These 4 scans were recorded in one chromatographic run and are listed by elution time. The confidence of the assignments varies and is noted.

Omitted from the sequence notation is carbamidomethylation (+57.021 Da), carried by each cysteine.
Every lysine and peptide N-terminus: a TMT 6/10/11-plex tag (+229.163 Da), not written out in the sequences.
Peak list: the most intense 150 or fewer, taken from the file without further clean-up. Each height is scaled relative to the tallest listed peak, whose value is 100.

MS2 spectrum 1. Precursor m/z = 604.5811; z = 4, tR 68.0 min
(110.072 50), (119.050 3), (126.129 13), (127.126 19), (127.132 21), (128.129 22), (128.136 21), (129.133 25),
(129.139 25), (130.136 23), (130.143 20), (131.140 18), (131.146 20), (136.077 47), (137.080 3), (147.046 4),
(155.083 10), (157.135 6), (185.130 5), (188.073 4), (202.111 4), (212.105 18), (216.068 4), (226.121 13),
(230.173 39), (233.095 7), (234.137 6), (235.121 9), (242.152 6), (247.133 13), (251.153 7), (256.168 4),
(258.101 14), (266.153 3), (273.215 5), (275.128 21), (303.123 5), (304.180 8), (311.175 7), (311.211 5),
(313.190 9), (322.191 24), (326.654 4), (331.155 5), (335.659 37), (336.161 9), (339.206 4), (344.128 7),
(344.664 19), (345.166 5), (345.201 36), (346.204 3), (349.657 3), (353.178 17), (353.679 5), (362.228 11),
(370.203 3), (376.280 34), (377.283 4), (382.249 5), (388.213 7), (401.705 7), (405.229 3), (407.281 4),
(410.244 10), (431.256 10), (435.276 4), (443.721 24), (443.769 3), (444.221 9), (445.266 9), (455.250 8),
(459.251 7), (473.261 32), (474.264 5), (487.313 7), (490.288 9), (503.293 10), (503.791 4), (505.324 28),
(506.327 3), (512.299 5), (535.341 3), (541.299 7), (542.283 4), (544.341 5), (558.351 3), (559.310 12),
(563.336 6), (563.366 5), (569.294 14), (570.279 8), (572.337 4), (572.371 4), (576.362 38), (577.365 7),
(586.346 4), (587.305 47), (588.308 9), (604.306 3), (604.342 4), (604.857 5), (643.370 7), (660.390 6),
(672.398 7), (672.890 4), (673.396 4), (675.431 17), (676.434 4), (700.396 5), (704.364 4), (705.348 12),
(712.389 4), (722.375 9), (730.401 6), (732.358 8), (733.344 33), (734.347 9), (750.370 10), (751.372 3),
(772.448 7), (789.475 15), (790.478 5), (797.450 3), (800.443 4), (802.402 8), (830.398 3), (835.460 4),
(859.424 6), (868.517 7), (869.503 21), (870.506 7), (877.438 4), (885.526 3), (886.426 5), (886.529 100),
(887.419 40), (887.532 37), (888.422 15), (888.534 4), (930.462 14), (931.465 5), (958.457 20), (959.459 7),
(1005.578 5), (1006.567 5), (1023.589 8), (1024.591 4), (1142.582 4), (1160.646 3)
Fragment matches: no ion series assigned
Call: no confident match

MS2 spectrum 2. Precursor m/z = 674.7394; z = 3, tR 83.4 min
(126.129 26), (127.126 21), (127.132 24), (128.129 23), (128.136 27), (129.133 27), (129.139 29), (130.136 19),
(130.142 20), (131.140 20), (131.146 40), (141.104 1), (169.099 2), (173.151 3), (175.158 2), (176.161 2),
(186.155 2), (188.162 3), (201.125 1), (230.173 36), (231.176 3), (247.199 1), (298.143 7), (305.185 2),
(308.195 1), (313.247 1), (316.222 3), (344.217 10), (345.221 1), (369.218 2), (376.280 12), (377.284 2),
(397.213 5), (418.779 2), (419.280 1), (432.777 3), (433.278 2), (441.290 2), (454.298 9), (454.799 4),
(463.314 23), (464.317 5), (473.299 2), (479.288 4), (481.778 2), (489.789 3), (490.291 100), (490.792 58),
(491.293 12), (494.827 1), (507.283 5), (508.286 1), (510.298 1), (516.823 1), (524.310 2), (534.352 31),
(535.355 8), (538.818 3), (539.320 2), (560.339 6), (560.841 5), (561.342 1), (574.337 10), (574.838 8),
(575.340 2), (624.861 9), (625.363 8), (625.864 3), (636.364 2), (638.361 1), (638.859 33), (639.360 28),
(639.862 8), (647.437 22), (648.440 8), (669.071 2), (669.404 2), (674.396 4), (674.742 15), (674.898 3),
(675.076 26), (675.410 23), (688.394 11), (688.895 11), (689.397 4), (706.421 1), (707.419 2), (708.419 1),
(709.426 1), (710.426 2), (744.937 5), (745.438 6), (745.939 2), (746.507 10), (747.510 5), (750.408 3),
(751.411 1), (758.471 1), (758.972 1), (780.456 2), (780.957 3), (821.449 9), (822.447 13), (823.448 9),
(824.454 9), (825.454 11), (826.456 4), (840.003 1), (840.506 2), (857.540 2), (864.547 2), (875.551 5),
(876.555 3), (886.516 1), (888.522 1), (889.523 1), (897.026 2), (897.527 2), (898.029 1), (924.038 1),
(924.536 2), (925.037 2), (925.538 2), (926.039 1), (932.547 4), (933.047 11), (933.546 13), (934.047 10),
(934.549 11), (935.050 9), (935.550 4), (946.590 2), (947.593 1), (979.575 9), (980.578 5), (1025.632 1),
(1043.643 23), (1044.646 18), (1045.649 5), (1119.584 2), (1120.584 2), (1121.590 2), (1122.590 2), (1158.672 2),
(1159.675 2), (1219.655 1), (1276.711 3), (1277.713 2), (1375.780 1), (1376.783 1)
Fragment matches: 490.291 b4^2+ | 490.792 b4^2+ 13C | 131.146 tag reporter | 230.173 tag ion | 638.859 b7^2+ | 534.352 y3 | 129.139 tag reporter | 639.360 b7^2+ 13C | 129.133 tag reporter | 128.136 tag reporter | 675.076 prec^3+ 13C | 126.129 tag reporter | 127.132 tag reporter | 675.410 prec^3+ 13C2 | 1043.643 y8 | 463.314 y2 | 128.129 tag reporter | 647.437 y4 | 127.126 tag reporter | 130.142 tag reporter | 131.140 tag reporter | 130.136 tag reporter | 1044.646 y8 13C | 674.742 prec^3+ | 491.293 b4^2+ 13C2 | 376.280 y1 | 688.895 b8^2+ 13C | 688.394 b8^2+ | 344.217 b1 | 746.507 y5 | 574.337 b6^2+ | 979.575 b4 | 648.440 y4 13C | 639.862 b7^2+ 13C2 | 535.355 y3 13C | 574.838 b6^2+ 13C | 298.143 int. PAQ[+0.9840] | 560.339 y11^3+ | 745.438 b9^2+ 13C | 744.937 b9^2+ | 875.551 y6 | 980.578 b4 13C | 507.283 b2 | 747.510 y5 13C | 397.213 int. PAQ[+0.9840]V | 464.317 y2 13C | 1045.649 y8 13C2 | 689.397 b8^2+ 13C2 | 479.288 a2 | 432.777 b3^2+ | 231.176 tag ion 13C | 1276.711 b7 | 538.818 b5^2+ | 876.555 y6 13C | 780.957 b10^2+ 13C | 316.222 a1 | 636.364 int. YKD | 745.939 b9^2+ 13C2 | 1277.713 b7 13C | 169.099 int. PA | 946.590 y7 | 539.320 b5^2+ 13C | 1158.672 y9 | 481.778 b4-17^2+ | 473.299 int. KD | 433.278 b3^2+ 13C | 377.284 y1 13C | 575.340 b6^2+ 13C2 | 840.506 y11^2+ 13C | 780.456 b10^2+ | 1159.675 y9 13C | 669.404 prec-17^3+ 13C | 864.547 b3 | 857.540 y6-18 | 669.071 prec-17^3+ | 840.003 y11^2+ | 345.221 b1 13C | 1025.632 y8-18 | 758.471 y10^2+ | 141.104 int. PA-28 | 508.286 b2 13C | 1375.780 b8 | 1376.783 b8 13C | 510.298 int. PAQ[+0.9840]VL | 758.972 y10^2+ 13C | 947.593 y7 13C
Call: NYKDPAQ[+0.9840]VLASK, 99%

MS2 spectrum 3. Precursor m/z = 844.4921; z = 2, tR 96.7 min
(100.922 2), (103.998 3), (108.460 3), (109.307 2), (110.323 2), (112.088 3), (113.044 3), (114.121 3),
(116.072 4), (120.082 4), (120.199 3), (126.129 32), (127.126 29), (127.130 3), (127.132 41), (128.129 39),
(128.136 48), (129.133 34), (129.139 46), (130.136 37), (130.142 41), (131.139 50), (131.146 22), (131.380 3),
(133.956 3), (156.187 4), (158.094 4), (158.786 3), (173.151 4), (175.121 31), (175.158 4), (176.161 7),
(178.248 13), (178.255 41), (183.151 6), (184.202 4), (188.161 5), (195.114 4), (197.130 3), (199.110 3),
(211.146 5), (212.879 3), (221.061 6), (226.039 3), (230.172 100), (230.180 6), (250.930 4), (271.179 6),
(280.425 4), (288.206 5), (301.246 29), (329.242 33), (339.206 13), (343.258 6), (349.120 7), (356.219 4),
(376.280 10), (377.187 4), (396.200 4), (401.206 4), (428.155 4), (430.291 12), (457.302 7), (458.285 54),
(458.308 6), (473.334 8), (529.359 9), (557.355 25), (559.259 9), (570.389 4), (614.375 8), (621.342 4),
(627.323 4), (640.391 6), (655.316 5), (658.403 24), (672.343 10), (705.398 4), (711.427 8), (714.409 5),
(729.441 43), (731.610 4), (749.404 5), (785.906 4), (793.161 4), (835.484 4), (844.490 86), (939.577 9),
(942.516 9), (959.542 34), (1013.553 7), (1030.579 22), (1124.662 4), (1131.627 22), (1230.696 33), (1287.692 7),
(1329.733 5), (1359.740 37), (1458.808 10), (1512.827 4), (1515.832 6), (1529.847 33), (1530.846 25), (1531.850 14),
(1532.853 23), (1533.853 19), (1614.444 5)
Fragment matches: 230.172 tag ion | 844.490 prec^2+ | 458.285 b2 | 131.139 tag reporter | 128.136 tag reporter | 129.139 tag reporter | 729.441 b5 | 130.142 tag reporter | 127.132 tag reporter | 128.129 tag reporter | 130.136 tag reporter | 1359.740 y12 | 129.133 tag reporter | 959.542 y8 | 1230.696 y11 | 329.242 b1 | 126.129 tag reporter | 175.121 y1 | 301.246 a1 | 127.126 tag reporter | 557.355 b3 | 658.403 b4 | 1131.627 y10 | 131.146 tag reporter | 1030.579 y9 | 339.206 int. PLQ | 430.291 a2 | 672.343 int. PLQGM[+31.9898]I | 939.577 b7 | 559.259 int. PLQGM[+31.9898] | 942.516 y8-17 | 529.359 a3 | 711.427 b5-18 | 1013.553 y9-17 | 1287.692 b10 | 349.120 int. QGM[+31.9898] | 640.391 b4-18 | 271.179 y2-17 | 221.061 int. GM[+31.9898] | 183.151 int. PL-28 | 749.404 y6 | 288.206 y2 | 211.146 int. PL | 158.094 y1-17 | 621.342 y5 | 835.484 prec-18^2+ | 1124.662 b9 | 401.206 int. EVTA | 127.130 tag reporter | 112.088 immonium R-17
Call: VEVTAPLQGM[+31.9898]ILR, 90%

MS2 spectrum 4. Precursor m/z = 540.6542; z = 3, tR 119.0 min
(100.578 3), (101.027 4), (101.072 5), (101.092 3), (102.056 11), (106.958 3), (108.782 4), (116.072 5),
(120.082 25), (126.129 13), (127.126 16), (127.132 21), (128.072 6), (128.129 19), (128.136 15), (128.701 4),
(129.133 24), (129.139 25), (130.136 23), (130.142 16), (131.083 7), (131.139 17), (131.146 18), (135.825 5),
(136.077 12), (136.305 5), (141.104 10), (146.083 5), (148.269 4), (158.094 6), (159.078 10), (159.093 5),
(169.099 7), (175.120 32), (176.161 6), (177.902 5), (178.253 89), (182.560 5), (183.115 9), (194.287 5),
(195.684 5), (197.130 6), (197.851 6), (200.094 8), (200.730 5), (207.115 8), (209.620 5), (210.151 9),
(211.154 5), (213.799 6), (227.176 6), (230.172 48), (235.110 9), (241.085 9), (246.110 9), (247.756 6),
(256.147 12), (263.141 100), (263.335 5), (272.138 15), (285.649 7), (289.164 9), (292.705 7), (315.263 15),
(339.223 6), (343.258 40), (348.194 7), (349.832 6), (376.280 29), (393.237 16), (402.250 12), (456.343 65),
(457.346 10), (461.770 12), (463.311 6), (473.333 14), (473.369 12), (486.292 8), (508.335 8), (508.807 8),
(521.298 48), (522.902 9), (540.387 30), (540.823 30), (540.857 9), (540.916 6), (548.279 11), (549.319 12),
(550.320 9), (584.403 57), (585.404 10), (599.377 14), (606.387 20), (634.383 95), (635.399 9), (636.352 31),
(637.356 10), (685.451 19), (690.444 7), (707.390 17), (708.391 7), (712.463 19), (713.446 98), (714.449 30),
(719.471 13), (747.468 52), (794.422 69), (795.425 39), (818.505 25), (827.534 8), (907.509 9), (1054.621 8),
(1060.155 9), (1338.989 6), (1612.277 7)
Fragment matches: 713.446 b4 | 794.422 y7 | 456.343 b2 | 584.403 b3 | 230.172 tag ion | 343.258 b1 | 795.425 y7 13C | 175.120 y1 | 636.352 y5 | 714.449 b4 13C | 129.139 tag reporter | 120.082 immonium F | 129.133 tag reporter | 130.136 tag reporter | 127.132 tag reporter | 685.451 a4 | 128.129 tag reporter | 131.146 tag reporter | 707.390 y6 | 131.139 tag reporter | 130.142 tag reporter | 127.126 tag reporter | 272.138 y2-17 | 128.136 tag reporter | 315.263 a1 | 126.129 tag reporter | 549.319 y4 | 402.250 y3 | 102.056 immonium E | 585.404 b3 13C | 637.356 y5 13C | 457.346 b2 13C | 550.320 y4 13C | 246.110 int. SAS | 907.509 y8 | 289.164 y2 | 708.391 y6 13C | 348.194 int. SFL | 158.094 y1-17 | 101.072 immonium Q
Call: LIQEISASFLNR, 99%

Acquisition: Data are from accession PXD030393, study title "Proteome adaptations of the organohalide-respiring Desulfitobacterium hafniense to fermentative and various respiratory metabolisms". In terms of species, the sample is from Desulfitobacterium hafniense DCB-2. Sample details: strain: DCB-2; material: cells; extract: OFF-Gel peptide fraction; fraction: 07. Proteins were proteolysed with trypsin. The measurements used Orbitrap Fusion Lumos as the mass spectrometer and HCD for fragmentation.